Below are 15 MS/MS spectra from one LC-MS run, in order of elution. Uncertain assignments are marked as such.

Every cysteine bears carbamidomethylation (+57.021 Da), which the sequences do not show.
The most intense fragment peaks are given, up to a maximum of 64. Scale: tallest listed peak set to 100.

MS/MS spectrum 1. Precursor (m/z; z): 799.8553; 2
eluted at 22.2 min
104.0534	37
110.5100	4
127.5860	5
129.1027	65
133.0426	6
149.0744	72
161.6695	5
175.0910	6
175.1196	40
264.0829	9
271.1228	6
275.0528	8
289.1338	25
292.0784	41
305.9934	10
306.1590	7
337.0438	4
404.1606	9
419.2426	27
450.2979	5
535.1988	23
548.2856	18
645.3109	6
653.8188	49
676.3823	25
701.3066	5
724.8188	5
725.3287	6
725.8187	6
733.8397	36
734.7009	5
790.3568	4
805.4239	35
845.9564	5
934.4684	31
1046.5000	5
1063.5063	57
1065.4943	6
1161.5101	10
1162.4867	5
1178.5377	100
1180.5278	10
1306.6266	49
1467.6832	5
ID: unknown

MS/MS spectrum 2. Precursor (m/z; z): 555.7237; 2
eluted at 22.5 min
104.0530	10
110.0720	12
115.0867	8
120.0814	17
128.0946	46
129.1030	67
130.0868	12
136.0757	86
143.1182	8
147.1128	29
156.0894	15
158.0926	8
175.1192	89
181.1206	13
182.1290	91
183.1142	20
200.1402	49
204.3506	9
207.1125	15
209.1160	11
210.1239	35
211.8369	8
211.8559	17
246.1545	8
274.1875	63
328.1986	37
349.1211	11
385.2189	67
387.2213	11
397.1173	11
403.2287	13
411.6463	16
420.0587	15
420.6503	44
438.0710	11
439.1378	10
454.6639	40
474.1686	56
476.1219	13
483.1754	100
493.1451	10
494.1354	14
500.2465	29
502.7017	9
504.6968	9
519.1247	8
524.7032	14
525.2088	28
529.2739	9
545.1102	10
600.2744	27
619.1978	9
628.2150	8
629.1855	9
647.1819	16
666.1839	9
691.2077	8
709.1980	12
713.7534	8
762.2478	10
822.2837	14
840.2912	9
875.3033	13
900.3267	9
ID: not identified

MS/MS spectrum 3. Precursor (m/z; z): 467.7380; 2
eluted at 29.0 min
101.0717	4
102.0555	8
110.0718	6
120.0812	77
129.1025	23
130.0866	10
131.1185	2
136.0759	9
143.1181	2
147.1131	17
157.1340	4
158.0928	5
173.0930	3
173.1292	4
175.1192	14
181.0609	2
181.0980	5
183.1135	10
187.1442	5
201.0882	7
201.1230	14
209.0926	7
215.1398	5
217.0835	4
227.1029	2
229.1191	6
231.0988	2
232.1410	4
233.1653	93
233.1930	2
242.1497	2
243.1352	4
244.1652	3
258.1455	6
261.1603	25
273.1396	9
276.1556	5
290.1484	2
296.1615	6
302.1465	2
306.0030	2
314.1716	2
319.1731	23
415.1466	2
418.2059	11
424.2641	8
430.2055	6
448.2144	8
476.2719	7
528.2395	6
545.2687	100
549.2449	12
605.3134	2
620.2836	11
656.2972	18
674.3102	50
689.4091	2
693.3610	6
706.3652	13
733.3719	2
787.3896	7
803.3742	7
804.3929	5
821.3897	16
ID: FIEPESGR
Posterior probability: 90%
Assignments: 175.1192 is y1, 232.1410 is y2, 319.1731 is y3, 448.2144 is y4, 545.2687 is y5, 273.1396 is y5^2, 674.3102 is y6, 787.3896 is y7, 261.1603 is b2, 158.0928 is y1-NH3, 302.1465 is y3-NH3, 430.2055 is y4-H2O, 528.2395 is y5-NH3, 656.2972 is y6-H2O, 233.1653 is a2, 209.0926 is EP-H2O internal, 215.1398 is IE-CO internal, 217.0835 is ES internal, 227.1029 is EP internal, 243.1352 is IE internal, 102.0555 is imm E, 120.0812 is imm F

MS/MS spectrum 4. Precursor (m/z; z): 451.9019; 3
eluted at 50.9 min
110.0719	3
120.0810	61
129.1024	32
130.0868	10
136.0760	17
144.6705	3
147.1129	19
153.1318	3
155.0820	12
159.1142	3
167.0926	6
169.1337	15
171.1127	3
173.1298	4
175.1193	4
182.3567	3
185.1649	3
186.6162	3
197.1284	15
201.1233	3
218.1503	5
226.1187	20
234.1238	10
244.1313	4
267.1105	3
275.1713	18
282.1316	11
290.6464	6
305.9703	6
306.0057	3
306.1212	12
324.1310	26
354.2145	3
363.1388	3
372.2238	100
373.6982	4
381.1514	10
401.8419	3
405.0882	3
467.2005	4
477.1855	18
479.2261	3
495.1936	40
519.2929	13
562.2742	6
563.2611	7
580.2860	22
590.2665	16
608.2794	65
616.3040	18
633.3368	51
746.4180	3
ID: no reliable match

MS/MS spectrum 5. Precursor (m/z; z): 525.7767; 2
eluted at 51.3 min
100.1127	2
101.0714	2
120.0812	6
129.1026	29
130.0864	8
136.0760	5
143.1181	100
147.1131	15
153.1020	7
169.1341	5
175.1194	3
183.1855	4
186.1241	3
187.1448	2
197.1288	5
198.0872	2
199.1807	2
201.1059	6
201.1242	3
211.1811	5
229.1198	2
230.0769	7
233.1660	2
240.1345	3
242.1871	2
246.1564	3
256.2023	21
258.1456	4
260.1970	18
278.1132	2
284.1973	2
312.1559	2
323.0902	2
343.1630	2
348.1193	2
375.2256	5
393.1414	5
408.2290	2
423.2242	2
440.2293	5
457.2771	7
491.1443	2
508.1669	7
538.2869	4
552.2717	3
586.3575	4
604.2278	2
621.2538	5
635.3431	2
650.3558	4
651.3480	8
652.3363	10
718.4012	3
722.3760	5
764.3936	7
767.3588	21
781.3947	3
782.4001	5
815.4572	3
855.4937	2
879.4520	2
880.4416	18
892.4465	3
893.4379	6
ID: unidentified

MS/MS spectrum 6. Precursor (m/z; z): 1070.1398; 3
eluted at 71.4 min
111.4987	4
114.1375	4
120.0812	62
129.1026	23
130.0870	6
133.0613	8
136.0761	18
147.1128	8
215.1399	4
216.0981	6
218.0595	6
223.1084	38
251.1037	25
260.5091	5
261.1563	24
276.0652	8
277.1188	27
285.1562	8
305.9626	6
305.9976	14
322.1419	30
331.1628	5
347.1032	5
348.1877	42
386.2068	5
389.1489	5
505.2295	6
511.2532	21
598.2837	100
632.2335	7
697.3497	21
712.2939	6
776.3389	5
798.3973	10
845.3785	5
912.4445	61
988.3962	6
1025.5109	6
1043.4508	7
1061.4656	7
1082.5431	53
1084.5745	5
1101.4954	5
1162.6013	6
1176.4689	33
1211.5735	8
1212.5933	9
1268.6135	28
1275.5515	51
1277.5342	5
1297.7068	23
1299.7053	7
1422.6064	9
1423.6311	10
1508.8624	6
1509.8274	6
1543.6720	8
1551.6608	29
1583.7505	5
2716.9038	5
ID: no confident match

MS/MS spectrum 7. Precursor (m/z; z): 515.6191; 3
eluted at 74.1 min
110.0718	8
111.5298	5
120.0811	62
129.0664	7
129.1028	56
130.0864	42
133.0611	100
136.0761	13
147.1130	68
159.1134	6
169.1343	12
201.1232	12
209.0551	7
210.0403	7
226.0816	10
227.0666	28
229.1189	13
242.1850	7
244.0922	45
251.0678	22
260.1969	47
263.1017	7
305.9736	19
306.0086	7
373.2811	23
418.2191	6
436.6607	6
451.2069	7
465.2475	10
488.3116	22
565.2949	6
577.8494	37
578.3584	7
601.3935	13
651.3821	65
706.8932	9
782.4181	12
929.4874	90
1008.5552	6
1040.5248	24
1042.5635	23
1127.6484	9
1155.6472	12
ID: DQFNRPSVIDILK
Posterior probability: 99%
Assignments: 147.1130 is y1, 260.1969 is y2, 373.2811 is y3, 488.3116 is y4, 601.3935 is y5, 577.8494 is y10^2, 651.3821 is y11^2, 244.0922 is b2, 129.1028 is y1-H2O, 130.0864 is y1-NH3, 242.1850 is y2-H2O, 706.8932 is y12-NH3^2, 226.0816 is b2-H2O, 227.0666 is b2-NH3, 1040.5248 is b9-NH3, 201.1232 is ID-CO internal, 229.1189 is ID internal, 418.2191 is FNR internal, 120.0811 is imm F

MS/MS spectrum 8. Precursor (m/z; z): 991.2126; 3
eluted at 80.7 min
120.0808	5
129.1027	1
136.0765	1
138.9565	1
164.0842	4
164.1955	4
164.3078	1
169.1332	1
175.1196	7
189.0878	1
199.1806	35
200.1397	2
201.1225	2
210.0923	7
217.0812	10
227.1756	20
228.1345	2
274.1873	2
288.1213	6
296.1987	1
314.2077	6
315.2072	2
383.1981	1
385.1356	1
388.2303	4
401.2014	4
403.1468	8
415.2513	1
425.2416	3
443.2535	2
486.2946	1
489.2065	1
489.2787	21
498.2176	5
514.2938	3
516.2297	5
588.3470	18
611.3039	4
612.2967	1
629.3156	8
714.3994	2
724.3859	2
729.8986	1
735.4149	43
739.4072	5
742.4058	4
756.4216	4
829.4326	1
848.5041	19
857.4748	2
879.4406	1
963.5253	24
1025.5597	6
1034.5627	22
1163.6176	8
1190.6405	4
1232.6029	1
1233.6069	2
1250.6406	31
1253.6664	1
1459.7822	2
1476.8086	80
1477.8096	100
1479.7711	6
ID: no reliable match

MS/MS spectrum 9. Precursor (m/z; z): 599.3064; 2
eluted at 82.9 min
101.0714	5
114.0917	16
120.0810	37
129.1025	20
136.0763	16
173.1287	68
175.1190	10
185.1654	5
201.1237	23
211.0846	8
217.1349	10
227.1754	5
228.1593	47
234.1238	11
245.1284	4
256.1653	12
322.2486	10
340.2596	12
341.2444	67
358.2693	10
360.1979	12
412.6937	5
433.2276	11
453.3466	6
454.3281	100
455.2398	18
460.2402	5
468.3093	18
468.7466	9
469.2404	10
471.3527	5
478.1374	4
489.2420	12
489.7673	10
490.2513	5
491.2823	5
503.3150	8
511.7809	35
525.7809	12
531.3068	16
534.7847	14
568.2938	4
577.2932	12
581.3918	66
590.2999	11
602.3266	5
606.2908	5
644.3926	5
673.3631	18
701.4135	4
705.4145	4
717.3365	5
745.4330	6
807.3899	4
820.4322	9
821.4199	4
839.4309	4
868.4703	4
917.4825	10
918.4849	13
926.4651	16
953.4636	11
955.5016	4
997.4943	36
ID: no reliable match

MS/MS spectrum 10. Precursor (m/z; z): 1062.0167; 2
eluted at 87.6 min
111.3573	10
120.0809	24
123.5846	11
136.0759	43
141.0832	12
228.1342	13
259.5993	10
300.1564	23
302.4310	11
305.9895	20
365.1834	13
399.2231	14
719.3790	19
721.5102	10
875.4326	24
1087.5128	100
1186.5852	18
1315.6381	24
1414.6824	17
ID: FVNGYQVEVPDNWLTEGR
Posterior probability: 90%
Assignments: 875.4326 is y7, 1087.5128 is y9, 1186.5852 is y10, 1315.6381 is y11, 1414.6824 is y12, 228.1342 is QV internal, 120.0809 is imm F, 136.0759 is imm Y

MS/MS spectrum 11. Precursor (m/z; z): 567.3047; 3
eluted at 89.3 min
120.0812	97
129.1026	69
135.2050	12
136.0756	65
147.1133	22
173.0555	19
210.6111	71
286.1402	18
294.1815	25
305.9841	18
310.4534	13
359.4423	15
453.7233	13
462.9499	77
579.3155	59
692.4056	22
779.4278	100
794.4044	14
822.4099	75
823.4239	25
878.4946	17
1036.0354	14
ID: GVAHDISAAVSLGEVFK
Posterior probability: 90%
Assignments: 147.1133 is y1, 294.1815 is y2, 579.3155 is y5, 692.4056 is y6, 779.4278 is y7, 878.4946 is y8, 822.4099 is b9, 129.1026 is a2, 286.1402 is GEV internal, 120.0812 is imm F

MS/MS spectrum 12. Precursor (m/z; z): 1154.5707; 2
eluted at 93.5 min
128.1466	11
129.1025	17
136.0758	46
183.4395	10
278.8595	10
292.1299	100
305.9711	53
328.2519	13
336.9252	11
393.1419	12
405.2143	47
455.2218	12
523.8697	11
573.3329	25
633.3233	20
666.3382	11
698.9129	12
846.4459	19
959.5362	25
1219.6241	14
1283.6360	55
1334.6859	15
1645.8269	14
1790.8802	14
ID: YQLIDMNNEEVLCIGLVER
Posterior probability: 90%
Assignments: 573.3329 is y5, 846.4459 is y7, 959.5362 is y8, 292.1299 is b2, 405.2143 is b3, 633.3233 is b5, 136.0758 is imm Y

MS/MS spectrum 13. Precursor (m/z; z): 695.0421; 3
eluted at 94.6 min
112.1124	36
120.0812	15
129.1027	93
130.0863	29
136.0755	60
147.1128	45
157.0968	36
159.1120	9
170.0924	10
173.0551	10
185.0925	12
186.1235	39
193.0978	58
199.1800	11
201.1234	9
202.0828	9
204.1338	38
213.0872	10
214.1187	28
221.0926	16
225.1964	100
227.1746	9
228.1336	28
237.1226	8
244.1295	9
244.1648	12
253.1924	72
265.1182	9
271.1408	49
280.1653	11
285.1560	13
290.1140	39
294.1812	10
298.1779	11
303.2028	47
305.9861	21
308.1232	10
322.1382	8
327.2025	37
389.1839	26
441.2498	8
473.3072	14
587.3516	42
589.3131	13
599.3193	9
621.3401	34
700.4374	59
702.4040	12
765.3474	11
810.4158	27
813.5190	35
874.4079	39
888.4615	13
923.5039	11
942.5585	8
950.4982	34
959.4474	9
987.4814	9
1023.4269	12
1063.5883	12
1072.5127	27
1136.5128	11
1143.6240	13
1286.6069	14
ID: GYSVVTYGISNEIINGIVGK
Posterior probability: 99%
Assignments: 147.1128 is y1, 204.1338 is y2, 303.2028 is y3, 473.3072 is y5, 587.3516 is y6, 294.1812 is y6^2, 700.4374 is y7, 813.5190 is y8, 942.5585 is y9, 1143.6240 is y11, 221.0926 is b2, 308.1232 is b3, 129.1027 is y1-H2O, 130.0863 is y1-NH3, 186.1235 is y2-H2O, 923.5039 is y18-NH3^2, 290.1140 is b3-H2O, 389.1839 is b4-H2O, 193.0978 is a2, 285.1560 is ING internal, 322.1382 is TYG internal, 327.2025 is GIVG internal, 136.0755 is imm Y

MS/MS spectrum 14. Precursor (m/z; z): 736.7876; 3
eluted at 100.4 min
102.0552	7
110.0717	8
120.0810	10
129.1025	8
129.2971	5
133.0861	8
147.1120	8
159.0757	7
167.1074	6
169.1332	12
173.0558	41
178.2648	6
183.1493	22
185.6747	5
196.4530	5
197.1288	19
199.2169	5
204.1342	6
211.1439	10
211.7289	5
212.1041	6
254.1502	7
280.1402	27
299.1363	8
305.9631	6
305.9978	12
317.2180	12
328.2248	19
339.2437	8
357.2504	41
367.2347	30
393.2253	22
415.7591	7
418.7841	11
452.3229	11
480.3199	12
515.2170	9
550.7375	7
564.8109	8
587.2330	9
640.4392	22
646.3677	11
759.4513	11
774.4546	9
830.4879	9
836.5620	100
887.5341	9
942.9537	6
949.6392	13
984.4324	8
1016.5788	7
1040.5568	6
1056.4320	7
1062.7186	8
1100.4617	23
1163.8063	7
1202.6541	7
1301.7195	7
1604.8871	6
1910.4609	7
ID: AAHLPGVIASQTLIPVIGLPIK
Posterior probability: 99%
Assignments: 147.1120 is y1, 357.2504 is y3, 640.4392 is y6, 836.5620 is y8, 418.7841 is y8^2, 949.6392 is y9, 1062.7186 is y10, 280.1402 is b3, 393.2253 is b4, 646.3677 is b7, 759.4513 is b8, 830.4879 is b9, 129.1025 is y1-H2O, 452.3229 is y4-H2O, 564.8109 is b12-H2O^2, 254.1502 is PGV internal, 328.2248 is TLI internal, 367.2347 is LPGV internal, 480.3199 is PVIGL internal, 110.0717 is imm H

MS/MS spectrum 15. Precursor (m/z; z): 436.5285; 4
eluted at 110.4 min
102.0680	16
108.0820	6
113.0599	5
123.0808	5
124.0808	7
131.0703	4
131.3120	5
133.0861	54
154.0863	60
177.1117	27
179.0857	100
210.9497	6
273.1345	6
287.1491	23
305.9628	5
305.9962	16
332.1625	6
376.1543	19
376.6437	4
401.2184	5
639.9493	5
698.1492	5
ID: unidentified

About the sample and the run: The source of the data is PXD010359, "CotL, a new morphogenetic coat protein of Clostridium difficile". The sample derives from Clostridioides difficile 630. The sample: strain: 630; material: spores; extract: total spore proteins, urea 8 M. Proteolytic enzyme: trypsin. For these measurements the instrument was Q Exactive HF and fragmentation was done by HCD.